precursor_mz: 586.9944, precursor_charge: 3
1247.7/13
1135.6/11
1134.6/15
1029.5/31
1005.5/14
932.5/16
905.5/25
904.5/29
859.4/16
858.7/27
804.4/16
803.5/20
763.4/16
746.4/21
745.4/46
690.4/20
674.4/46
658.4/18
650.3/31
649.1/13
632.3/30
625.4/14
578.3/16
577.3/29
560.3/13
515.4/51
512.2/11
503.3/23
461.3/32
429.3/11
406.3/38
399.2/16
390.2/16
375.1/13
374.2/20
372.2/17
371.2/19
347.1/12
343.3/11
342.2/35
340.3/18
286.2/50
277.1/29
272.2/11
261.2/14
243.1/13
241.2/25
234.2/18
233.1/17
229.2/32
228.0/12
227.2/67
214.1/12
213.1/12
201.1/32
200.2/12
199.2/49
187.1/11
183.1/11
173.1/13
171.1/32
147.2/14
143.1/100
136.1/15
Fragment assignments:
m/z 143.1: a2
m/z 286.2: b3
m/z 745.4: y7
m/z 674.4: y6
m/z 171.1: b2
m/z 461.3: y4
m/z 650.3: b12²⁺
m/z 858.7: y8
m/z 503.3: y9²⁺
m/z 746.4: y7 M+1
m/z 371.2: a4
m/z 234.2: y2
m/z 399.2: b4
m/z 763.4: b14²⁺
m/z 1134.6: y10
m/z 625.4: b6
m/z 1005.5: y9
m/z 147.2: y1
m/z 560.3: y5
m/z 1247.7: y11
m/z 347.1: y3
m/z 1135.6: y10 M+1
m/z 512.2: b5
Peptide candidates:
  GIDIIIEM(ox)LANVNLSK: very strong, 99%
Molecular formula: C77H135N19O25S
Calculated monoisotopic mass: 1757.9597 Da
Error: +0.9 ppm
Cleavages seen: 14 of 15
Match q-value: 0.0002
Source protein: Quinone oxidoreductase (CRYZ, Q08257)
Position in protein: 217-232
Order not shown by the fragments: G1-I2

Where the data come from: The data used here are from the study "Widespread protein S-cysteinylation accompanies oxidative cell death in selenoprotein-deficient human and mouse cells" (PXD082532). Species in the dataset: Homo sapiens and Mus musculus. Sample conditions: extract: in-gel tryptic digest. enzyme=trypsin. Run on Orbitrap Fusion Lumos, fragmented with HCD. The fragment scans are low resolution (about ±0.5 m/z).